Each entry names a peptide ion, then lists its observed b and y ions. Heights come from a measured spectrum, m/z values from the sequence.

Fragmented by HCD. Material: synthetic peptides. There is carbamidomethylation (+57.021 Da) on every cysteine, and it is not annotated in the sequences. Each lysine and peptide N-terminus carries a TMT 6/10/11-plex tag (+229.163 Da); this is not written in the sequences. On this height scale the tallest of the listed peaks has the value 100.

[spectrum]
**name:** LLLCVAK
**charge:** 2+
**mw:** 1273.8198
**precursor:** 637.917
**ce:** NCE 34
Peak,m/z,intensità %,assegnazione
1,343.254,100,b1
2,353.710,2,y4^2+
3,376.276,33,y1
4,447.313,34,y2
5,456.338,63,b2
6,546.381,22,y3
7,569.422,42,b3
8,706.412,50,y4
9,729.453,18,b4
10,819.496,35,y5
11,828.521,14,b5
12,899.559,9,b6
13,932.580,33,y6

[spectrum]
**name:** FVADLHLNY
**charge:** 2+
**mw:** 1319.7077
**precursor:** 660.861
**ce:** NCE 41
Peak,m/z,intensità %,assegnazione
1,377.239,8,b1
2,456.761,4,b6^2+
3,476.307,7,b2
4,547.344,5,b3
5,662.371,100,b4
6,775.455,37,b5

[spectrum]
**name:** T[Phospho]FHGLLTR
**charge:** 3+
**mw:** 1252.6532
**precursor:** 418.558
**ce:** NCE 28
Peak,m/z,intensità %,assegnazione
1,175.119,26,y1
2,276.167,10,y2
3,348.159,24,b3^2+
4,348.711,17,y6^2+
5,376.670,16,b4^2+
6,389.251,30,y3
7,411.184,10,b1
8,422.245,7,y7^2+
9,433.212,6,b5^2+
10,502.335,20,y4
11,558.253,6,b2
12,559.356,100,y5
13,696.415,2,y6

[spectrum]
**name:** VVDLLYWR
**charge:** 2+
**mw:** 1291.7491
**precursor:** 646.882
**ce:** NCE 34
Peak,m/z,intensità %,assegnazione
1,175.119,58,y1
2,329.239,39,b1
3,361.198,8,y2
4,428.307,13,b2
5,524.262,7,y3
6,543.334,100,b3
7,637.346,6,y4
8,656.418,39,b4
9,750.430,80,y5
10,769.502,55,b5
11,865.457,8,y6
12,932.565,40,b6
13,964.525,30,y7

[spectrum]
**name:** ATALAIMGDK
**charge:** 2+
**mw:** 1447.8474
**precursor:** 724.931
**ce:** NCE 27
Peak,m/z,intensità %,assegnazione
1,301.207,21,b1
2,376.276,100,y1
3,402.255,13,b2
4,473.292,21,b3
5,491.303,6,y2
6,548.324,33,y3
7,586.376,34,b4
8,657.413,41,b5
9,679.365,38,y4
10,770.497,35,b6
11,792.449,22,y5
12,863.486,27,y6
13,901.538,20,b7
14,958.559,6,b8
15,976.570,14,y7
16,1047.607,7,y8
17,1073.586,41,b9
18,1148.655,12,y9

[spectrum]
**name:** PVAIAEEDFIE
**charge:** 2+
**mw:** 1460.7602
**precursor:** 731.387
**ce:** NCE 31
Peak,m/z,intensità %,assegnazione
1,148.060,17,y1
2,261.145,30,y2
3,426.291,8,b2
4,497.328,20,b3
5,610.413,49,b4
6,681.450,46,b5
7,810.492,29,b6
8,939.535,10,b7
9,1054.562,100,b8
10,1201.630,37,b9

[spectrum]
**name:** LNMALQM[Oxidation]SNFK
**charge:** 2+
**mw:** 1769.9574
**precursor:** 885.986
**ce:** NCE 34
Peak,m/z,intensità %,assegnazione
1,343.254,70,b1
2,376.276,61,y1
3,457.297,61,b2
4,523.344,35,y2
5,588.338,65,b3
6,637.387,26,y3
7,659.375,100,b4
8,724.419,39,y4
9,772.459,74,b5
10,871.455,17,y5
11,900.517,61,b6
12,999.513,13,y6
13,1112.597,13,y7
14,1183.634,9,y8
15,1248.628,4,b9
16,1428.718,9,y10

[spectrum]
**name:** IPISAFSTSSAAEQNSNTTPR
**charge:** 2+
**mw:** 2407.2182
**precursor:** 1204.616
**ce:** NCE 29
Peak,m/z,intensità %,assegnazione
1,175.119,3,y1
2,272.172,8,y2
3,343.254,100,b1
4,373.219,2,y3
5,440.307,4,b2
6,474.267,2,y4
7,553.391,11,b3
8,588.310,2,y5
9,640.423,9,b4
10,675.342,4,y6
11,711.460,9,b5
12,789.385,2,y7
13,858.529,8,b6
14,917.444,12,y8
15,945.561,7,b7
16,1033.493,16,y20^2+
17,1046.486,8,y9
18,1117.523,10,y10
19,1133.640,3,b9
20,1188.560,7,y11
21,1220.672,2,b10
22,1275.592,8,y12
23,1291.710,3,b11
24,1362.624,12,y13
25,1463.672,8,y14
26,1491.789,4,b13
27,1550.704,17,y15
28,1697.773,11,y16
29,1768.810,6,y17
30,1855.842,10,y18

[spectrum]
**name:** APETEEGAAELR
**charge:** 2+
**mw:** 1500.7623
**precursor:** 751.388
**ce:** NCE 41
Peak,m/z,intensità %,assegnazione
1,175.119,84,y1
2,288.203,100,y2
3,301.207,95,b1
4,398.260,3,b2
5,417.246,6,y3
6,488.283,7,y4
7,527.303,22,b3
8,559.320,6,y5
9,616.341,52,y6
10,628.350,16,b4
11,745.384,30,y7
12,757.393,25,b5
13,874.427,10,y8
14,886.436,12,b6
15,943.457,24,b7
16,975.474,33,y9
17,1014.494,18,b8
18,1085.531,12,b9
19,1104.517,11,y10
20,1201.570,72,y11
21,1214.574,9,b10

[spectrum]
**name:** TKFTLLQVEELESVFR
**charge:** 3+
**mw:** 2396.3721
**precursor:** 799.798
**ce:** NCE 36
Peak,m/z,intensità %,assegnazione
1,175.119,24,y1
2,322.187,5,y2
3,331.218,3,b1
4,344.742,7,b2^2+
5,418.276,9,b3^2+
6,421.256,3,y3
7,468.800,49,b4^2+
8,508.288,26,y4
9,525.342,73,b5^2+
10,581.884,66,b6^2+
11,637.330,15,y5
12,645.913,100,b7^2+
13,688.476,2,b2
14,695.447,29,b8^2+
15,750.414,23,y6
16,759.968,27,b9^2+
17,824.490,33,b10^2+
18,835.544,2,b3
19,879.457,27,y7
20,881.032,9,b11^2+
21,936.592,9,b4
22,945.553,9,b12^2+
23,989.069,4,b13^2+
24,1008.500,54,y8
25,1034.088,3,y15^2+
26,1049.676,13,b5
27,1107.568,44,y9
28,1112.137,7,b15^2+
29,1162.760,13,b6
30,1235.627,28,y10
31,1290.819,6,b7
32,1348.711,18,y11
33,1389.887,2,b8
34,1461.795,6,y12
35,1562.842,2,y13
36,1709.911,2,y14

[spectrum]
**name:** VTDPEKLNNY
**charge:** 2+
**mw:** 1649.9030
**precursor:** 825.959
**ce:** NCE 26
Peak,m/z,intensità %,assegnazione
1,329.239,14,b1
2,430.286,5,b2
3,545.313,100,b3
4,553.806,1,y7^2+
5,564.837,8,b6^2+
6,621.379,11,b7^2+
7,678.400,13,b8^2+
8,735.422,19,b9^2+
9,771.409,5,b5
10,880.509,6,y5
11,1106.604,59,y7
12,1221.631,3,y8
13,1322.679,11,y9

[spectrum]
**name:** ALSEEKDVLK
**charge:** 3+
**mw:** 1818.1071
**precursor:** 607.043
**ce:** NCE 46
Peak,m/z,intensità %,assegnazione
1,301.207,100,b1
2,376.276,70,y1
3,414.291,45,b2
4,489.360,39,y2
5,501.323,30,b3
6,530.860,5,y5^2+
7,558.837,4,b6^2+
8,588.428,41,y3
9,595.381,3,y6^2+
10,616.350,54,b7^2+
11,630.366,32,b4
12,659.903,2,y7^2+
13,665.885,5,b8^2+
14,703.455,22,y4
15,759.409,26,b5
16,759.961,3,y9^2+
17,1231.693,4,b7

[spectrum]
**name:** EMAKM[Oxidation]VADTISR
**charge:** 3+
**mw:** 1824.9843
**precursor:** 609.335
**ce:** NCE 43
Peak,m/z,intensità %,assegnazione
1,175.119,67,y1
2,262.151,11,y2
3,359.213,48,b1
4,375.235,12,y3
5,459.778,32,b4^2+
6,476.283,100,y4
7,490.253,26,b2
8,533.295,15,b5^2+
9,561.290,21,b3
10,582.830,2,b6^2+
11,591.310,9,y5
12,662.347,11,y6
13,675.862,7,b8^2+
14,726.386,3,b9^2+
15,761.415,15,y7
16,826.444,3,b11^2+
17,1451.764,2,b9

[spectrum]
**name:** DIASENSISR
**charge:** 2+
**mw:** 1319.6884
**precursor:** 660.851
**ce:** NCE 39
Peak,m/z,intensità %,assegnazione
1,175.119,60,y1
2,262.151,14,y2
3,345.197,100,b1
4,375.235,8,y3
5,458.281,35,b2
6,462.267,9,y4
7,529.318,42,b3
8,576.310,33,y5
9,616.350,27,b4
10,705.353,7,y6
11,745.393,44,b5
12,792.385,18,y7
13,859.436,26,b6
14,863.422,32,y8
15,946.468,36,b7
16,976.506,54,y9
17,1059.552,6,b8
18,1146.584,13,b9